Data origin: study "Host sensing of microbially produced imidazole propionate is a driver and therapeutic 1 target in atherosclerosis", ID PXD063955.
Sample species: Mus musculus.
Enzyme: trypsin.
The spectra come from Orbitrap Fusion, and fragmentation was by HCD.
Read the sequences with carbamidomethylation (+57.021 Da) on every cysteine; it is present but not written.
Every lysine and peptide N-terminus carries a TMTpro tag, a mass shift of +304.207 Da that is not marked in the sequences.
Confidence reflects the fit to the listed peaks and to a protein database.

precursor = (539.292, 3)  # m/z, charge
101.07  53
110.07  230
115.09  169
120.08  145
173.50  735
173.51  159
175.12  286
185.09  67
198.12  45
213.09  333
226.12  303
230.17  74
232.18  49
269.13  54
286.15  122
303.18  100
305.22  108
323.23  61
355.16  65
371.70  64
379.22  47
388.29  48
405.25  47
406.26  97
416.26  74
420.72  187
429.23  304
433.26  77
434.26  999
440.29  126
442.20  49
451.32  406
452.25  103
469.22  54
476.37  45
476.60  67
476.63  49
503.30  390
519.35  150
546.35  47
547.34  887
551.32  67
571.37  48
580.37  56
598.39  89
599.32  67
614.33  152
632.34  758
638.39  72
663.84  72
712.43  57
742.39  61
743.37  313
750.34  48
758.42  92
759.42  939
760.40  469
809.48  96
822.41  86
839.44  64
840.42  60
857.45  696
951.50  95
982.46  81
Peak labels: y1+ at 175.12 | y2+ at 303.18 | y3+ at 416.26 | y4+ at 503.30 | y5+ at 632.34 | y6+ at 760.40 | y7+ at 857.45 | y7++ at 429.23 | b1+ at 434.26 | b2+ at 547.34 | b4+ at 759.42 | y2-NH3+ at 286.15 | y5-H2O+ at 614.33 | y6-H2O+ at 742.39 | y6-NH3+ at 743.37 | y6-H2O++ at 371.70 | y7-H2O+ at 839.44 | y7-NH3+ at 840.42 | y7-NH3++ at 420.72 | a1+ at 406.26 | a2+ at 519.35 | PD-CO internal at 185.09 | PQ-CO internal at 198.12 | PD internal at 213.09 | PQ internal at 226.12 | PQE internal at 355.16 | PQES internal at 442.20 | imm Q at 101.07 | whole tag at 305.22
Best hit: ELPDPQESIQR
Chance of being right: 99%
Elemental formula: C63[13C]7H115N17[15N]2O24
Explained intensity: 68%
Bond coverage: 9 of 10
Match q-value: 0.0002